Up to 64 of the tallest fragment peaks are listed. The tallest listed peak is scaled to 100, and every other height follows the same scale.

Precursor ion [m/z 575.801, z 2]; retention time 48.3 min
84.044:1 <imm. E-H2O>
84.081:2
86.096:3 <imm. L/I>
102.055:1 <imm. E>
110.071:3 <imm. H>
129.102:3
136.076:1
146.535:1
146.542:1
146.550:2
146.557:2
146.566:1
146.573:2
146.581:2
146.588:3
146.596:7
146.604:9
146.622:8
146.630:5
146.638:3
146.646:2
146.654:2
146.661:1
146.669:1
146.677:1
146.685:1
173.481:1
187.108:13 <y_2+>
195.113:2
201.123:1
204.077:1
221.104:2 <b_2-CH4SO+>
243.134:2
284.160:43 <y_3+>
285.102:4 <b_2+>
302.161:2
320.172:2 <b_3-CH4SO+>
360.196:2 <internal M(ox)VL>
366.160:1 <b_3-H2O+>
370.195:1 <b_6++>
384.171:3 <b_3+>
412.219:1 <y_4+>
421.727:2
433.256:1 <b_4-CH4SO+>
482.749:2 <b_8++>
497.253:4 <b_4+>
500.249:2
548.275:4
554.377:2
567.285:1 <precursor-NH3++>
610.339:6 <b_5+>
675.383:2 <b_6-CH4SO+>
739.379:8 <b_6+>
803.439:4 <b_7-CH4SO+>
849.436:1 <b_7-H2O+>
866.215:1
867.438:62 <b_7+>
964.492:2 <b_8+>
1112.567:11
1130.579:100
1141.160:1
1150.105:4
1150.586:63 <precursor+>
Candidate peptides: {"HM(ox)VLLEQPPA": 0.99}
Formula: C51H83N13O15S
Monoisotopic mass: 1149.5852 Da
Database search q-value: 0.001
Protein: Histone deacetylase 4 (HDAC4, P56524)
Position in protein: 416-425
Taxon: Homo sapiens
Precursor neutral mass: 1149.587 Da
Residues the ladder does not order: H1-M2, P9-A10

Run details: The sample was sourced from Homo sapiens. Conditions of this sample: run type: fraction series; strain: SK-N-MC expressing HLA-A*02:01; material: cells; health: Ewing sarcoma; treatment: untreated; extract: HLA class I peptides (bb7.2 immunoprecipitation); fraction: 10. Protease digestion: not performed. These spectra were measured on Orbitrap Fusion.